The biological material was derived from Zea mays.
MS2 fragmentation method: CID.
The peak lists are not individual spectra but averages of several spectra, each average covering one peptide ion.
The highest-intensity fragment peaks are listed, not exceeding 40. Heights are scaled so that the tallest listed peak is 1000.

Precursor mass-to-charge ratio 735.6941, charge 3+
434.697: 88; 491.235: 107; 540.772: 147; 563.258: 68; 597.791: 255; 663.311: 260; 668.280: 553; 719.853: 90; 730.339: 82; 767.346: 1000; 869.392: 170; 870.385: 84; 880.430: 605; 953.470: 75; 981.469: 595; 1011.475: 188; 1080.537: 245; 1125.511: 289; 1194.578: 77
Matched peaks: 668.280 y5 | 767.346 y6 | 880.430 y7 | 1011.475 y8 | 1125.511 y9 | 563.258 y9++ | 434.697 b8++ | 981.469 b9 | 491.235 b9++ | 1080.537 b10 | 540.772 b10++ | 1194.578 b11 | 597.791 b11++ | 663.311 b12++ | 719.853 b13++ | 953.470 a9
Peptide matches: {"LVHMENSGLVNMLVDDQYK": "90%"}
Modifications: none
Theoretical neutral mass: 2204.0606 Da
Intensity explained: 93%
Stretches of unproven order: L1-G8, D15-K19